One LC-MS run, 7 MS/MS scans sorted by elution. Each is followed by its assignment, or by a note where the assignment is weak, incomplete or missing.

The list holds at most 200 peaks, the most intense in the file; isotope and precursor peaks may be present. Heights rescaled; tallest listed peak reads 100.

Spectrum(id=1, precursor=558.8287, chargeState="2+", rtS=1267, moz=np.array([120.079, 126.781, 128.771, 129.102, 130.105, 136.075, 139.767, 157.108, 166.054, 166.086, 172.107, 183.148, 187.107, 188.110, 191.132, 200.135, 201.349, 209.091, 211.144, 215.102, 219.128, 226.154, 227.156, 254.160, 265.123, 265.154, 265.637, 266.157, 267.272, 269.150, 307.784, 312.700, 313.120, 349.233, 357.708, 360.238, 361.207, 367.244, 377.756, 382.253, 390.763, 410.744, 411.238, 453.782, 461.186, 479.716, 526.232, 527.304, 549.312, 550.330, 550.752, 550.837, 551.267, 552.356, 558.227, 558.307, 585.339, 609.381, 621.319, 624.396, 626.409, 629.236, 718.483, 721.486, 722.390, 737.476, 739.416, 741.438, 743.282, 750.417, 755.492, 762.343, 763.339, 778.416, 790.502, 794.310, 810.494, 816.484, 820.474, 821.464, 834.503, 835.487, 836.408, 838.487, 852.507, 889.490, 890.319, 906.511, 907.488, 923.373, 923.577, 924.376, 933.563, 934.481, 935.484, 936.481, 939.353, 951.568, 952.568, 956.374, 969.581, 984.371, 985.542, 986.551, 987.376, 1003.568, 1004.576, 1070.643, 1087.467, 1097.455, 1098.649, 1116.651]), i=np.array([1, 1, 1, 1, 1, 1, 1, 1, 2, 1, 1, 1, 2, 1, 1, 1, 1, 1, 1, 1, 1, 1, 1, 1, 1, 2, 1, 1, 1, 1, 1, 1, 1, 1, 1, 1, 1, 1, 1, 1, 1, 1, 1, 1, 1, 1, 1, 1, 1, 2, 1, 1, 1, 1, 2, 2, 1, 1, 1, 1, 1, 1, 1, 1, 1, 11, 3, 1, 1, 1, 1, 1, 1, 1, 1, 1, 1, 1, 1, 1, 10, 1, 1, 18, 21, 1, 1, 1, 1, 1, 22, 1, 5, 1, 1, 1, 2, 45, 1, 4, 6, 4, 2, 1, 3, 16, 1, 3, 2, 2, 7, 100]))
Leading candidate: IPRKGGKDVF 90%
Modified residues: none
Peaks accounted for:
- immonium F, 120.079
- y1, 166.086
- a2, 183.148
- b2, 211.144
- y2, 265.154
- y2 isotope, 266.157
- b3-H2O, 349.233
- b7-H2O++, 360.238
- b3, 367.244
- int. PRK, 382.253
- b5, 552.356
- b6, 609.381
- int. PRKGGK, 624.396
- b7, 737.476
- y7, 750.417
- b8, 852.507
- y8-NH3, 889.490
- y8, 906.511
- a9, 923.577
- b9-H2O, 933.563
- b9, 951.568
- b9 isotope, 952.568
- y9, 1003.568
- y9 isotope, 1004.576
- precursor, 1116.651

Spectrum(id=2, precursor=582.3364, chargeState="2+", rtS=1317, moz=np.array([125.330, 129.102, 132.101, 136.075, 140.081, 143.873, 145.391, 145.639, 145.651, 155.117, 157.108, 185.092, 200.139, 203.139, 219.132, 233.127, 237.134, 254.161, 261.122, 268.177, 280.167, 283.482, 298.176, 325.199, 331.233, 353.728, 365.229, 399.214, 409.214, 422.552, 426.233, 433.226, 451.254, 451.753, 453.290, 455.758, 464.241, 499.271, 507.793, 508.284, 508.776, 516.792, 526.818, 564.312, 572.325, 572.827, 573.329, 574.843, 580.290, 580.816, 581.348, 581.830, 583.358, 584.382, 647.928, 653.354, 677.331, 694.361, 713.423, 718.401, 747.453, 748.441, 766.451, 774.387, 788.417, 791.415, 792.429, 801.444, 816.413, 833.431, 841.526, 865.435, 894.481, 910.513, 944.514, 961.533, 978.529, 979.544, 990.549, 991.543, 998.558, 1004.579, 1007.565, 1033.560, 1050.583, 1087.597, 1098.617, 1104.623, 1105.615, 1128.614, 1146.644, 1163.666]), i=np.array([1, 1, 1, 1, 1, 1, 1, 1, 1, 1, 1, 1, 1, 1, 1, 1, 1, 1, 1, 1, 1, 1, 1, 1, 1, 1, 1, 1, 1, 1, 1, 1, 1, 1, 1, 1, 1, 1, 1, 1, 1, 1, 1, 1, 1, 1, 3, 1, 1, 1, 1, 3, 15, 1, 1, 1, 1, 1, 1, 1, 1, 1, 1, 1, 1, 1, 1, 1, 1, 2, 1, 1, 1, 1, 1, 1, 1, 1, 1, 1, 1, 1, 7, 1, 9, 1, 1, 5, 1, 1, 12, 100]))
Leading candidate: RPYYPRKAL 90%
Modified residues: none | Protein match: DNA dC->dU-editing enzyme APOBEC-3H (APOBEC3H, Q6NTF7) | Species: Homo sapiens
Peaks accounted for:
- y1, 132.101
- immonium Y, 136.075
- y2, 203.139
- b2-NH3, 237.134
- b2, 254.161
- y3, 331.233
- b3-H2O, 399.214
- y7++, 455.758
- b8-H2O++, 507.793
- b8-NH3++, 508.284
- b8++, 516.792
- precursor-H2O++, 573.329
- b4, 580.290
- y5, 584.382
- b5, 677.331
- y6, 747.453
- b6-NH3, 816.413
- b6, 833.431
- y7, 910.513
- b7-NH3, 944.514
- b7, 961.533
- y8-NH3, 990.549
- y8, 1007.565
- precursor, 1163.666

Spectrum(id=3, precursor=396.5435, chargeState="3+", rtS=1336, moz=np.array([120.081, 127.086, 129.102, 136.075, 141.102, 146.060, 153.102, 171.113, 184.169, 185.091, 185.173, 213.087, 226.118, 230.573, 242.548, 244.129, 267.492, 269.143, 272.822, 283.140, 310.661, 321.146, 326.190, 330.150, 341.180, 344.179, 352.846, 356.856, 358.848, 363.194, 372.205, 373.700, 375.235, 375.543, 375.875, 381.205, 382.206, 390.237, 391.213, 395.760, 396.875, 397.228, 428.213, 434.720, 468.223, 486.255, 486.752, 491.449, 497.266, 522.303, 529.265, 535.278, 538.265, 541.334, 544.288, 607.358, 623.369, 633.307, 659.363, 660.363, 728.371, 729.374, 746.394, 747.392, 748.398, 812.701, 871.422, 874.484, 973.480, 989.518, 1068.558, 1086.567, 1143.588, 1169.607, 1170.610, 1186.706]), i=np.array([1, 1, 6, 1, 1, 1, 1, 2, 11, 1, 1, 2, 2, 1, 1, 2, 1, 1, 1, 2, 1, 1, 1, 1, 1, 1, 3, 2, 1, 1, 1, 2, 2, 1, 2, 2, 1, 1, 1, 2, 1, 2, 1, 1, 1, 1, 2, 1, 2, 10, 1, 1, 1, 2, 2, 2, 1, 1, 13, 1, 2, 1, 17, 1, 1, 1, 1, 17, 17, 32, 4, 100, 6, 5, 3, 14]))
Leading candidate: TPDKSHFRSL 99%
Modified residues: none | Protein match: BRD4-interacting chromatin-remodeling complex-associated protein-like (BICRAL, Q6AI39) | Species: Homo sapiens
Peaks accounted for:
- immonium F, 120.081
- a2, 171.113
- int. PD-CO, 185.091
- int. PD, 213.087
- int. DK, 244.129
- int. PDK, 341.180
- y6++, 373.700
- y3, 375.235
- int. PDKS, 428.213
- int. DKSH, 468.223
- y8-H2O++, 486.255
- y8-NH3++, 486.752
- y4, 522.303
- b5, 529.265
- y9-NH3++, 535.278
- y5, 659.363
- y5 isotope, 660.363
- y6, 746.394
- y6 isotope, 747.392
- y7, 874.484
- y8, 989.518
- y9-H2O, 1068.558
- y9, 1086.567

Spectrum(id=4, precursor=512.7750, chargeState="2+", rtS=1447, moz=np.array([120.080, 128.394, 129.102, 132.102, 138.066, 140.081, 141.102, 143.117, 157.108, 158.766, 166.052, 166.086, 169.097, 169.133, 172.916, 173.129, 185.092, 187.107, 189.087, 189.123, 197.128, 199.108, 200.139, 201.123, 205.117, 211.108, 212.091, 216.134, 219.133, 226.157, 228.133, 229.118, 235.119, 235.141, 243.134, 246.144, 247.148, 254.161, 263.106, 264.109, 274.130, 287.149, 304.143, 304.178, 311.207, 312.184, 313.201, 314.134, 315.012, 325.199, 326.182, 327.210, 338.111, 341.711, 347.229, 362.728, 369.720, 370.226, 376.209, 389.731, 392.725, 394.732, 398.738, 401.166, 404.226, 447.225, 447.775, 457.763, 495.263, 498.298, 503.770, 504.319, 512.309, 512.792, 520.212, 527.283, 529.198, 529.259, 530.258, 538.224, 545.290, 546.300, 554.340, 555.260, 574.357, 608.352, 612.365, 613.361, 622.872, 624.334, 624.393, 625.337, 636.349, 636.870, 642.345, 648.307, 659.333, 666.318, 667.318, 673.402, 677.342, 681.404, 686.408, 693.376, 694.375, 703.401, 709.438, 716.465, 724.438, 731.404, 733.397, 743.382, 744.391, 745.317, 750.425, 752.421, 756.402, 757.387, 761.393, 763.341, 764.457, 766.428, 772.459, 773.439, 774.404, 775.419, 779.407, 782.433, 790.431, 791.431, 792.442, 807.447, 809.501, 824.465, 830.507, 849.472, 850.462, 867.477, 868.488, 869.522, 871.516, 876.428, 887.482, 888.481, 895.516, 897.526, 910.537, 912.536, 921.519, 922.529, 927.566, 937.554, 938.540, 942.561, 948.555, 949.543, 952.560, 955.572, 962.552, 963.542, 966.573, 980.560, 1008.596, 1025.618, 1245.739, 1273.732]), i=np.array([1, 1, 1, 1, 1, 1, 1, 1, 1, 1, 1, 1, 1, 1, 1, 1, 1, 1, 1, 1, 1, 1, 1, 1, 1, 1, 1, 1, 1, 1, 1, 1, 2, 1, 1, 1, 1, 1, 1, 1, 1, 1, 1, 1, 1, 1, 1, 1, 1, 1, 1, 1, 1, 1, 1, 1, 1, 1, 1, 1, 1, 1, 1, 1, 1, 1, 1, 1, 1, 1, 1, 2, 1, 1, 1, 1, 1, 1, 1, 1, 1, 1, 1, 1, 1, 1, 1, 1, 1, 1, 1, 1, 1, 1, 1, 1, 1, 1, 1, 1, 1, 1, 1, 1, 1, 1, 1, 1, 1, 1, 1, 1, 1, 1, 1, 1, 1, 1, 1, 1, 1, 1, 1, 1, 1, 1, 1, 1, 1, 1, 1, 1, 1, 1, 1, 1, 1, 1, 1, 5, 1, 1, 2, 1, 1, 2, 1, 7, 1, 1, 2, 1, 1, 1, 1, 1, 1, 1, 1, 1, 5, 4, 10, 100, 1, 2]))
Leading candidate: HPSESKINL 90%
Modified residues: none | Protein match: DNA-directed RNA polymerases I and III subunit RPAC2 (POLR1D, P0DPB6) | Species: Homo sapiens
Peaks accounted for:
- y1, 132.102
- y2-H2O, 228.133
- y2-NH3, 229.118
- b2, 235.119
- y2, 246.144
- y2 isotope, 247.148
- b3-H2O, 304.143
- b8++, 447.225
- precursor-H2O++, 503.770
- b5-H2O, 520.212
- b5, 538.224
- y5, 574.357
- b6-H2O, 648.307
- b6, 666.318
- b6 isotope, 667.318
- y6, 703.401
- b7-H2O, 761.393
- b7, 779.407
- y7, 790.431
- y7 isotope, 791.431
- b8-NH3, 876.428
- y8, 887.482
- y8 isotope, 888.481

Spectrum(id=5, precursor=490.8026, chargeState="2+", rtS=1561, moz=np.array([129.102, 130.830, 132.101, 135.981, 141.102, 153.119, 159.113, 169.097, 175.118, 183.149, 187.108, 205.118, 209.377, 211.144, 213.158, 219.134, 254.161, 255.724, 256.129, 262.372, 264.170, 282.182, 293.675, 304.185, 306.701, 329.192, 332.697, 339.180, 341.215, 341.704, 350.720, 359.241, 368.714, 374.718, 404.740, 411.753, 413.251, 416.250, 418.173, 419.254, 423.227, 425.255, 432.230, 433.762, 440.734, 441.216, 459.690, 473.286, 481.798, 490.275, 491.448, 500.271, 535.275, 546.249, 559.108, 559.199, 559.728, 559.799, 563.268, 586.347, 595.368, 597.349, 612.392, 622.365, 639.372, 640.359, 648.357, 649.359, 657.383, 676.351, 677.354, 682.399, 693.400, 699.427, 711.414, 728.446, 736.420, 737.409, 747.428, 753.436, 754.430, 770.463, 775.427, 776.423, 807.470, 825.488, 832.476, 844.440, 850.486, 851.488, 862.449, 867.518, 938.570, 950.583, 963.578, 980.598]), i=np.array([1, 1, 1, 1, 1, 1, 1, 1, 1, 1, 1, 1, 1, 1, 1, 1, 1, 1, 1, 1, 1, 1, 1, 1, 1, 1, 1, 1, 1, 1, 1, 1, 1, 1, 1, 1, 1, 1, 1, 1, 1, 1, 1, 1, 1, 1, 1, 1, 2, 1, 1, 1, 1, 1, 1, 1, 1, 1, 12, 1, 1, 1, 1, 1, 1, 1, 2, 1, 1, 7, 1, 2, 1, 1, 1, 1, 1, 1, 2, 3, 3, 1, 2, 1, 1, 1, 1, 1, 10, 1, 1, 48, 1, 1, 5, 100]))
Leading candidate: LPASPRARL 90%
Modified residues: none | Protein match: MAP7 domain-containing protein 1 (MAP7D1, Q3KQU3) | Species: Homo sapiens
Peaks accounted for:
- y1, 132.101
- a2, 183.149
- b2, 211.144
- int. PAS, 256.129
- b3-H2O, 264.170
- b3, 282.182
- y5++, 306.701
- y6-H2O++, 341.215
- y6-NH3++, 341.704
- y3, 359.241
- b8-H2O++, 416.250
- b8++, 425.255
- precursor-H2O++, 481.798
- y5-NH3, 595.368
- y5, 612.392
- b6, 622.365
- y6-NH3, 682.399
- b7, 693.400
- y6, 699.427
- y7-NH3, 753.436
- y7, 770.463
- b8-NH3, 832.476
- y8-NH3, 850.486
- y8-NH3 isotope, 851.488
- y8, 867.518
- precursor, 980.598

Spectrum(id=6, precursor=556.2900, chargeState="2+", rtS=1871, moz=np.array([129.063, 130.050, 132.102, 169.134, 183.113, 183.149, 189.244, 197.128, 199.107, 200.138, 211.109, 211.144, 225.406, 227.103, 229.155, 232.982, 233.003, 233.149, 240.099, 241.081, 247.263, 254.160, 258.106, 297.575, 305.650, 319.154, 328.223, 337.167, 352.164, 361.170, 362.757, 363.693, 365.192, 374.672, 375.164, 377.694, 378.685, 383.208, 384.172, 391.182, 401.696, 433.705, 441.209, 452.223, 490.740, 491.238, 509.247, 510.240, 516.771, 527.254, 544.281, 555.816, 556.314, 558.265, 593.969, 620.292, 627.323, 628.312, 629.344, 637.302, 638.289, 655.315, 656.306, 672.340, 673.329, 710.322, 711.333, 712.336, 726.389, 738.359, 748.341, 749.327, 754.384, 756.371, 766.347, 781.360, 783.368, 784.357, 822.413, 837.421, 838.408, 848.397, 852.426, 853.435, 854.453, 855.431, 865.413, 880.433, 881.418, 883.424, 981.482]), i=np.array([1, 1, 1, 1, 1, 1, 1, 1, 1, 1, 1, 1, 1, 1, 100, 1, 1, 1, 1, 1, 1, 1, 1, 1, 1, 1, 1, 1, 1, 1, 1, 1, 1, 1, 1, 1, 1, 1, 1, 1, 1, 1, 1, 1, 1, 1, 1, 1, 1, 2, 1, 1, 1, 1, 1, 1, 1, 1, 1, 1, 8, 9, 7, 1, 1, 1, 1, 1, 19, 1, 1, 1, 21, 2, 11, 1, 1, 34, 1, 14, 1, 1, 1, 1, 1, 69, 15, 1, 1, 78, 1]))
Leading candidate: EPRSGEQVPL 90%
Modified residues: none | Protein match: Vacuolar protein sorting-associated protein 16 homolog (VPS16, Q9H269) | Species: Homo sapiens
Peaks accounted for:
- y1, 132.102
- int. VP-CO, 169.134
- int. VP, 197.128
- a2, 199.107
- y2-H2O, 211.144
- b2, 227.103
- y2, 229.155
- int. EQ-H2O, 240.099
- int. PR, 254.160
- int. EQ, 258.106
- y3, 328.223
- b3-H2O, 365.192
- b3, 383.208
- b7-NH3++, 384.172
- b8-NH3++, 433.705
- b4-H2O, 452.223
- b9++, 490.740
- b5-H2O, 509.247
- b5, 527.254
- b6-H2O, 638.289
- int. PRSGEQ, 655.315
- b6, 656.306
- b7-H2O, 766.347
- b7, 784.357
- a8, 855.431
- b8-H2O, 865.413
- b8, 883.424

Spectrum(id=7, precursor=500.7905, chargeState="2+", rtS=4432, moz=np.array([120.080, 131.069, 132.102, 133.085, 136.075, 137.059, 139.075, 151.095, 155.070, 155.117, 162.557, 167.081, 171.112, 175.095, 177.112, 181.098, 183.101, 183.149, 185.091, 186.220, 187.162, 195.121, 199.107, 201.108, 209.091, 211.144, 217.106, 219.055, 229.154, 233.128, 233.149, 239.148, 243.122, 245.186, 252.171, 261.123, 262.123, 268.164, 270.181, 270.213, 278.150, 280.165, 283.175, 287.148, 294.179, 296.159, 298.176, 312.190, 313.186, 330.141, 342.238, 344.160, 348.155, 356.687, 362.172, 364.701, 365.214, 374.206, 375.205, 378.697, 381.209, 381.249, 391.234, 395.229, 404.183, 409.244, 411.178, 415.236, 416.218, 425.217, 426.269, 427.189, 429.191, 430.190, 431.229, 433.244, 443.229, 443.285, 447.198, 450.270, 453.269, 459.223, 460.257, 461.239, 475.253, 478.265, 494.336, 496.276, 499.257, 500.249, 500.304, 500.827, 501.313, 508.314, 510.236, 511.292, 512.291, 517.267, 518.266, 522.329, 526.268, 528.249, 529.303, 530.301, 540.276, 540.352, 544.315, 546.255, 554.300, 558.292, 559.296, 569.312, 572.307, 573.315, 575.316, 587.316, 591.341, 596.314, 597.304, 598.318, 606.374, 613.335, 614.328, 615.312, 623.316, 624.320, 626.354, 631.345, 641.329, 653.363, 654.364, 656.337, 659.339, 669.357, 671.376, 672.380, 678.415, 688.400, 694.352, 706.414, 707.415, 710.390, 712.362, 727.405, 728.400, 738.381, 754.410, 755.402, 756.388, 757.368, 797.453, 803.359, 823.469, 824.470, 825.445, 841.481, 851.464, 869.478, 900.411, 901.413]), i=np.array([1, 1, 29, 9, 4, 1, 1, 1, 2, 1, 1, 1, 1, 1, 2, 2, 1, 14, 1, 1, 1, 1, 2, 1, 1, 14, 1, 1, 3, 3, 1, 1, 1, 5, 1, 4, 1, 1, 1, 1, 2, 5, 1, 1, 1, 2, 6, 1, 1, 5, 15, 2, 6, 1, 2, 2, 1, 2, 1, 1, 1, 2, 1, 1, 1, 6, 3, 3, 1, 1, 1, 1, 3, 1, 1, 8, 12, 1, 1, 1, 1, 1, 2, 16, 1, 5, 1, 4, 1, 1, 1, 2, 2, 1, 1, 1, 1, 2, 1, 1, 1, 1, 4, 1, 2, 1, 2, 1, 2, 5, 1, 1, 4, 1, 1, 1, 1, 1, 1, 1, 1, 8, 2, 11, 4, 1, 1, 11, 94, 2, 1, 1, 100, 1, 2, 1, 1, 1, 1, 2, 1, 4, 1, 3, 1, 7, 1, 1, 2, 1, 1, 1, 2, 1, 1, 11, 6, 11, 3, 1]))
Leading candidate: YPSLPTPLL 80%; else PYSLPTPLL 15%
The peaks leave doubt about the order of one residue pair.
Peaks accounted for (first sequence):
- y1, 132.102
- immonium Y, 136.075
- int. PS-H2O, 167.081
- int. PT-CO, 171.112
- int. PT-H2O, 181.098
- int. LP-CO, 183.149
- int. PS, 185.091
- int. PT, 199.107
- int. LP, 211.144
- a2, 233.128
- y2, 245.186
- b2, 261.123
- b2 isotope, 262.123
- int. PTP-H2O, 278.150
- int. PSL-H2O, 280.165
- int. LPT-H2O, 294.179
- int. PTP, 296.159
- int. PSL, 298.176
- int. LPT, 312.190
- b3-H2O, 330.141
- y3, 342.238
- b3, 348.155
- int. PSLP, 395.229
- int. LPTP, 409.244
- a4, 433.244
- b4-H2O, 443.229
- y4, 443.285
- b4, 461.239
- int. PSLPT, 496.276
- y5-H2O, 522.329
- b5-H2O, 540.276
- b5, 558.292
- b5 isotope, 559.296
- a6, 631.345
- b6-H2O, 641.329
- b6, 659.339
- a7, 728.400
- b7-H2O, 738.381
- b7, 756.388
- a8, 841.481
- b8-H2O, 851.464
- b8, 869.478

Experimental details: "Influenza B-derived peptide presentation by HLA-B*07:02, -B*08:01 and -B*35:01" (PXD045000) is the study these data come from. Sample source (organism): Homo sapiens. Experimental condition: strain: C1R.B*07:02; material: B-lymphoblastoid cells; genotype: transfected with HLA-B*07:02; treatment: uninfected; extract: HLA class I peptides immunopurified with W6/32 antibody; fraction: pool 2. Sample preparation did not include digestion with a protease. Instrument | Q Exactive.